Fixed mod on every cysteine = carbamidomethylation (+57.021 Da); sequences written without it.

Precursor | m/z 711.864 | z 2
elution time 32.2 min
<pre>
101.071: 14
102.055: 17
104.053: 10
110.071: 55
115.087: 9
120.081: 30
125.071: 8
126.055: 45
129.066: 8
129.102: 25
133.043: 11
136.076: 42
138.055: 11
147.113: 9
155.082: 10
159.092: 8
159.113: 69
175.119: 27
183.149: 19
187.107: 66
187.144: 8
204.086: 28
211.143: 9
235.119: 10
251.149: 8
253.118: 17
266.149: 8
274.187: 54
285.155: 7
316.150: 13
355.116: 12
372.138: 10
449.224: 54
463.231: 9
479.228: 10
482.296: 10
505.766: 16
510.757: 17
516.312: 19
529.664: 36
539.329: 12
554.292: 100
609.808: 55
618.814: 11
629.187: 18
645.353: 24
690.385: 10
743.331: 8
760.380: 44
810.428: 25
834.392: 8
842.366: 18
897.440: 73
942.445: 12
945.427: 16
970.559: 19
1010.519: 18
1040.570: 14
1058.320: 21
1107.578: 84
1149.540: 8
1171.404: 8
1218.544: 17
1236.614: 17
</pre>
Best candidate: SVEPLHDEIEVR (0.99)
Formula: C61H99N17O22; Share of listed intensity explained: 59%; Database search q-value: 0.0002
Matched peaks: 102.055 imm(E), 110.071 imm(H), 159.113 a2, 175.119 y1, 183.149 internal-PL-CO, 187.107 b2, 211.143 internal-PL, 251.149 internal-LH, 274.187 y2, 316.150 b3, 449.224 y7 2+, 463.231 internal-PLHD, 505.766 y8 2+, 510.757 b9 2+, 516.312 y4, 554.292 y9 2+, 609.808 y10-H2O 2+, 618.814 y10 2+, 645.353 y5, 760.380 y6, 897.440 y7, 1010.519 y8, 1107.578 y9, 1149.540 b10, 1236.614 y10

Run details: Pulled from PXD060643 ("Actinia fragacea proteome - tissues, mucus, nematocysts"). This sample is of Actinia fragacea origin. The sample: extract: SDT buffer protein extract, trypsin digest. Proteins were subjected to digestion with trypsin. MS instrument: Q Exactive HF.